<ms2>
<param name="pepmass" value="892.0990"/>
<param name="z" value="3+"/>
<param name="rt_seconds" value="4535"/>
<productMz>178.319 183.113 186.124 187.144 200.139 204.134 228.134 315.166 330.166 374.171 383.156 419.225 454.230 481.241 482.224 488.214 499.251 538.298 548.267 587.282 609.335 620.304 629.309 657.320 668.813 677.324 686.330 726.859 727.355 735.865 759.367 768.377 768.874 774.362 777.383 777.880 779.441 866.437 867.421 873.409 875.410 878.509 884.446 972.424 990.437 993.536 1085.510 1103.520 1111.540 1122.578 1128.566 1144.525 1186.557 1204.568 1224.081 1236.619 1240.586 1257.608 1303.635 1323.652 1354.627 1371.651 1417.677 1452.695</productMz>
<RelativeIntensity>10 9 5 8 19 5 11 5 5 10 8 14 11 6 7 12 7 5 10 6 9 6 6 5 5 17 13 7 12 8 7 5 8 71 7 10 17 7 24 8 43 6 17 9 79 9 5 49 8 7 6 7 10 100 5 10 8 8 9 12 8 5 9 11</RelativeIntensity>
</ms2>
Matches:
1. QVDGVKQEPFENVTIDTPEESQGK, probability 0.99
PTMs: none | Monoisotopic mass: 2673.2770 Da | Explained intensity: 81% | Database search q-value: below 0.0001
Matched peaks:
- 204.134: y2
- 419.225: y4
- 548.267: y5
- 774.362: y7
- 875.410: y8
- 990.437: y9
- 1103.520: y10
- 1204.568: y11
- 1303.635: y12
- 1417.677: y13
- 1224.081: y22^2
- 228.134: b2
- 499.251: b5
- 884.446: b8
- 1128.566: b10
- 1257.608: b11
- 629.309: b11^2
- 1371.651: b12
- 686.330: b12^2
- 735.865: b13^2
- 186.124: y2-H2O
- 972.424: y9-H2O
- 1085.510: y10-H2O
- 1186.557: y11-H2O
- 383.156: b4-NH3
- 481.241: b5-H2O
- 482.224: b5-NH3
- 609.335: b6-H2O
- 866.437: b8-H2O
- 867.421: b8-NH3
- 1111.540: b10-NH3
- 1240.586: b11-NH3
- 620.304: b11-H2O^2
- 1354.627: b12-NH3
- 677.324: b12-H2O^2
- 726.859: b13-H2O^2
- 727.355: b13-NH3^2
- 777.383: b14-H2O^2
- 777.880: b14-NH3^2
- 200.139: a2
- 315.166: a3
- 330.166: int TID
- 374.171: int EPF
- 488.214: int PFEN
- 587.282: int PFENV
Likely co-fragmented peptide: ALM[Oxidation]ESNEDVGLATVYR, charge 2, m/z 892.43; its peaks: y4 538.298, y7 779.441, y8 878.509, y9 993.536, y10 1122.578, y11 1236.619, y12 1323.652, y13 1452.695

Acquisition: Recorded for this sample: organism: Homo sapiens; method: Orbitrap Fusion Lumos, trypsin digest, EThcD. The protease here was trypsin. Fragmentation = HCD.